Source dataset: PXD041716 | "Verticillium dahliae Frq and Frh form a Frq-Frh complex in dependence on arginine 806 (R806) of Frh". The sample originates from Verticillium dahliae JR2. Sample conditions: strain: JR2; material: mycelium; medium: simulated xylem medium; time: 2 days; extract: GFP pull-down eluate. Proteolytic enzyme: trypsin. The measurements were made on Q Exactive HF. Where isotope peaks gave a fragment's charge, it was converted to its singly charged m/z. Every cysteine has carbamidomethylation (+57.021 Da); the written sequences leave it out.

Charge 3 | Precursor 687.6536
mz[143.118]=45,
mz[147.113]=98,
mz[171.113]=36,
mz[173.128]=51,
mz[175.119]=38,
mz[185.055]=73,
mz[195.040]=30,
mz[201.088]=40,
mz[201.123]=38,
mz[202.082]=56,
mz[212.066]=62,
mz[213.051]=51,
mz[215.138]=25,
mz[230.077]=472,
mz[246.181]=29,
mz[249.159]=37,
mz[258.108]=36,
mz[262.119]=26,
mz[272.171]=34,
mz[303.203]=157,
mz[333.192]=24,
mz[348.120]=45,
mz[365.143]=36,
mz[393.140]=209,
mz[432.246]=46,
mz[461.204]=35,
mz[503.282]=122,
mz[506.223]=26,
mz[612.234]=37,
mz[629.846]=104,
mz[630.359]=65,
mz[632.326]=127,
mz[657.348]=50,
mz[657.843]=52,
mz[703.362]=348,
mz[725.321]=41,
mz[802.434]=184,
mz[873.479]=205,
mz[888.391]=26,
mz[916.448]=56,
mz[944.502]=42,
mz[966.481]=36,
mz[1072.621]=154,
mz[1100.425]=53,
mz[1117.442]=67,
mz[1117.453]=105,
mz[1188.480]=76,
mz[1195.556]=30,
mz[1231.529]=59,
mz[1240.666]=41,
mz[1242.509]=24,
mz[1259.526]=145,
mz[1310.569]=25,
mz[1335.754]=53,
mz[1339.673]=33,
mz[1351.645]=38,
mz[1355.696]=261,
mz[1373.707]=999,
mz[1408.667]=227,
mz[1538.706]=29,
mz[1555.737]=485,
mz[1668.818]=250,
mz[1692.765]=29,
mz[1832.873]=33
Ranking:
1. DNYLFGGVNDAAVAEAEGVK and a sodium ion in place of a proton (+21.982 Da), position not fixed by the fragments (prob. 90%)
Observed mass: 2059.939 Da
Fragment annotation:
ion	m/z
AV-CO internal	143.118
y1	147.113
AV internal	171.113
AE internal	201.088
a2	202.082
b2-H2O	212.066
b2-NH3	213.051
b2	230.077
y2	246.181
AEG internal	258.108
FGG internal	262.119
y3	303.203
a3	365.143
b3	393.140
y4	432.246
y5	503.282
b4	506.223
y6	632.326
y7	703.362
y8	802.434
y18++	916.448
y10	944.502
b10-NH3	1100.425
b10	1117.453
y12	1195.556
a12	1231.529
b12-NH3	1242.509
b12	1259.526
y14	1351.645
y15	1408.667
y16-NH3	1538.706
y16	1555.737
y17	1668.818